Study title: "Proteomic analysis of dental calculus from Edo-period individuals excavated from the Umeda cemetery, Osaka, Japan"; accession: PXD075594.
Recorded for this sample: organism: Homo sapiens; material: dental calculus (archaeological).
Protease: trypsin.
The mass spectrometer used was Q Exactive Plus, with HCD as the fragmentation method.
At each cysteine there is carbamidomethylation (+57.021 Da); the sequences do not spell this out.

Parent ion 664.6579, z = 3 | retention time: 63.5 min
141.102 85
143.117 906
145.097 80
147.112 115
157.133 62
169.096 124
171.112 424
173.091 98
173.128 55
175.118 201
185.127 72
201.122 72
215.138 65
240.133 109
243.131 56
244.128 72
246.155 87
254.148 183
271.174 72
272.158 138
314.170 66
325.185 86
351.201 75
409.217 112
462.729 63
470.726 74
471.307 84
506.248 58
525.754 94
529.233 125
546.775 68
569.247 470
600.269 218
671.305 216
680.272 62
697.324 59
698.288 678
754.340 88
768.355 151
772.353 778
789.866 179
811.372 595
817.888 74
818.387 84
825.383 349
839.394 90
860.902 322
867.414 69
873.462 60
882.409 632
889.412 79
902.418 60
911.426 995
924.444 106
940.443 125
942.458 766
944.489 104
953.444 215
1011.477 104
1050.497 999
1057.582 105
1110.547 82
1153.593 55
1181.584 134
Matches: {"AVTAAAREGDPAALECYAR": "99%"}
Molecular formula: C83H134N26O29S | Calculated monoisotopic mass: 1990.9531 Da | Precursor mass error: -0.6 ppm | Explained intensity: 78% | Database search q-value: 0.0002 | Order taken from the database: A1-V2, R7-D10
Fragment matches: 141.102 is internal PA-CO; 143.117 is a2; 145.097 is internal TA-CO; 157.133 is internal AL-CO; 169.096 is internal PA; 171.112 is b2; 173.091 is internal TA; 173.128 is internal VT-CO; 175.118 is y1; 185.127 is internal AL; 201.122 is internal VT; 215.138 is internal LE-CO; 240.133 is internal PAA; 243.131 is internal LE; 244.128 is internal TAA; 246.155 is y2; 254.148 is b3-H2O; 272.158 is b3; 314.170 is internal ALE; 325.185 is b4-H2O; 409.217 is y3; 462.729 is b10-H2O(2+); 525.754 is y9(2+); 546.775 is b12-H2O(2+); 569.247 is y4; 680.272 is y5-H2O; 698.288 is y5; 754.340 is y13(2+); 789.866 is y14(2+); 811.372 is y6; 825.383 is y15(2+); 860.902 is y16(2+); 882.409 is y7; 902.418 is y17-H2O(2+); 911.426 is y17(2+); 924.444 is b10-H2O; 942.458 is b10; 953.444 is y8; 1050.497 is y9; 1110.547 is b12; 1153.593 is a13; 1181.584 is b13